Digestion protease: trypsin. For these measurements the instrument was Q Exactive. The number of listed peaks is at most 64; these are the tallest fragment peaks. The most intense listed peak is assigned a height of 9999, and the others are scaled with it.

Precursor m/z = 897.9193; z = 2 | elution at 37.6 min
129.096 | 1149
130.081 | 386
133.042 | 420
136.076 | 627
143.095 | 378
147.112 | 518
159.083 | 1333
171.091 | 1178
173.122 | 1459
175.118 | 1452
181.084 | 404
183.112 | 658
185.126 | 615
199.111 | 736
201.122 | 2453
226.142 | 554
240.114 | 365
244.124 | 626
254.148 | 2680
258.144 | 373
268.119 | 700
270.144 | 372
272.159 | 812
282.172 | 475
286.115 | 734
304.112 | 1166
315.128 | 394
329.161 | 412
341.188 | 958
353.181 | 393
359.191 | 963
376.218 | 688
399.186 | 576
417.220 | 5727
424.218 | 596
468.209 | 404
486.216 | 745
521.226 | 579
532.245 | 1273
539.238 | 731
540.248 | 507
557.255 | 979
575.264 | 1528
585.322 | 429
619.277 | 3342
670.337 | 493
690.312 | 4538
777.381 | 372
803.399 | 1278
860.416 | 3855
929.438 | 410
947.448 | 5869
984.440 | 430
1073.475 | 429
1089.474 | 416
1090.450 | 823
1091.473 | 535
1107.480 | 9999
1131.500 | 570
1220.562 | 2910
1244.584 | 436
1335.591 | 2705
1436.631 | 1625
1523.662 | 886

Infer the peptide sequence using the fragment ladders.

The uncharged mass of the precursor at m/z 897.9193 (2+) is 1793.824 Da.

y series, C-terminal residue first, counted from water plus a proton (19.018):
y1 175.118: +156.100 = R
y ion 417.220: +242.102 = a mass that would fit N + Q
y ion 532.245: +115.025 = D
y ion 619.277: +87.032 = S
y ion 690.312: +71.035 = A
y ion 803.399: +113.087 = L/I
y ion 860.416: +57.017 = G
y ion 947.448: +87.032 = S
y ion 1107.480: +160.032 = C(+57.02)
y ion 1220.562: +113.082 = L/I
y ion 1335.591: +115.029 = D
y ion 1436.631: +101.040 = T
y ion 1523.662: +87.031 = S
Delta mass, final y ion to intact peptide (MH+): 271.17 = residues not identified by this step

Take a proton (1.007) as the start and read the b series from the N-terminus:
b ion 272.159: +271.152 = residues not identified by this step
b ion 359.191: +87.032 = S
b ion 575.264: +216.073 = a mass that would fit D + T, or E + S

These steps get as far as [gap 271.152]STDLC[+57.0215]SGLASD[gap 242.102]R, leaving the gaps open. L stands for leucine or isoleucine, which have the same mass.

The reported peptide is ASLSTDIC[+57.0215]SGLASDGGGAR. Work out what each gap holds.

271.152 Da is ASL, whose residues add up to 271.153.
242.102 Da is GGGA, whose residues add up to 242.102.
Its calculated mass is 1793.821 Da, and the precursor gives 1793.824.

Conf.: very strong
Peak identities:
175.12,y1
417.22,y5
532.25,y6
619.28,y7
690.31,y8
803.40,y9
860.42,y10
947.45,y11
1107.48,y12
1220.56,y13
1335.59,y14
1436.63,y15
1523.66,y16
272.16,b3
359.19,b4
575.26,b6
929.44,y11-H2O
1089.47,y12-H2O
1090.45,y12-NH3
254.15,b3-H2O
557.26,b6-H2O
670.34,b7-H2O
183.11,internal-SL-H2O
185.13,internal-LA
201.12,internal-SL
258.14,internal-SGL
304.11,internal-STD
133.04,imm(C(cam))